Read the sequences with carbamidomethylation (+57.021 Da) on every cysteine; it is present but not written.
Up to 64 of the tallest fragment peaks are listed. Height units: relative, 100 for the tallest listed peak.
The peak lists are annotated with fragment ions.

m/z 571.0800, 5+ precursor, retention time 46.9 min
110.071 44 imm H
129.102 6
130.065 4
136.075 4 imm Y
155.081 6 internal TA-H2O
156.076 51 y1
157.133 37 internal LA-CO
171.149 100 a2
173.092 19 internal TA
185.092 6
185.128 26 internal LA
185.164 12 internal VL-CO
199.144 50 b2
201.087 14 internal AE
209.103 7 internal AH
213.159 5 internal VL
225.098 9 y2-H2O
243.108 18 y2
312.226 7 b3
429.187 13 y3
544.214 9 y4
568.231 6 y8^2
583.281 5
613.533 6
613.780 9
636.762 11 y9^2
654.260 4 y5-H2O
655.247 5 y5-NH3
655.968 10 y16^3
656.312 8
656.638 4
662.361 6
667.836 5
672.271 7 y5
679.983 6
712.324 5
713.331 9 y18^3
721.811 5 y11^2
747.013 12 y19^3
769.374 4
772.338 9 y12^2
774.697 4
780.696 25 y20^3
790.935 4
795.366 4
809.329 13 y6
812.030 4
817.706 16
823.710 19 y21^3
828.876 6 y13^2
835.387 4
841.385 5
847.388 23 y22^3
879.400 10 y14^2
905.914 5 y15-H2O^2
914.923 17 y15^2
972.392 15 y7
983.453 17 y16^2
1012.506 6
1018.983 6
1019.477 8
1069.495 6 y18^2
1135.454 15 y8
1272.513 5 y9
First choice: VVLAETTTAHATLTGLHYYHQDWSH, almost certain, 99%
PTMs: none; Monoisotopic mass: 2850.3725 Da; Precursor mass error: -3.1 ppm; Share of listed intensity explained: 84%; Cleavages seen: 21 of 24; Residues whose order the peaks leave open: T8-A9, G15-L16

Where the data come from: The sample was obtained from Homo sapiens. Fragmented using HCD.